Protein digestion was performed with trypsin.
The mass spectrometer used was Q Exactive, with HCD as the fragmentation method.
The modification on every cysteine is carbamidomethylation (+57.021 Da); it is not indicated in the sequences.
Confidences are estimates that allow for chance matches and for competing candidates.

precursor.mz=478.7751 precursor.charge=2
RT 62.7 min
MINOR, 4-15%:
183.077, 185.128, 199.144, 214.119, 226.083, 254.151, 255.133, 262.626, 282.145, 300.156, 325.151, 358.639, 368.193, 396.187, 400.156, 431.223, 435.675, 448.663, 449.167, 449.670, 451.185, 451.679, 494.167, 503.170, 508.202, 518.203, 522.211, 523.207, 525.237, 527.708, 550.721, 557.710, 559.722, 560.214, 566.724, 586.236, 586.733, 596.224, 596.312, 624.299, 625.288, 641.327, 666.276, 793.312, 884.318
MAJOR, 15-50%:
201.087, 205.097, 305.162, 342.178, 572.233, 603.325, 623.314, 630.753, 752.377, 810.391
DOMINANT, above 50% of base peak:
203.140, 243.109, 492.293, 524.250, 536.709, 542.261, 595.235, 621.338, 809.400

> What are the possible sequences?
EAVNQVIAL [99%]

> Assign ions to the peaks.
ion	m/z
y2	203.140
b2	201.087
b3	300.156
b5	542.261
b6	641.327
y2-H2O	185.128
b2-H2O	183.077
b3-H2O	282.145
b4-H2O	396.187
b5-H2O	524.250
b5-NH3	525.237
b6-H2O	623.314
b6-NH3	624.299
VNQ internal	342.178

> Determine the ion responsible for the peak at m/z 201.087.
The peak at m/z 201.087 comes from b2, that is, the first 2 residues (EA), charge 1+.

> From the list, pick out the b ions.
b2, b3, b5 and b6.

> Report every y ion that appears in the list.
y2.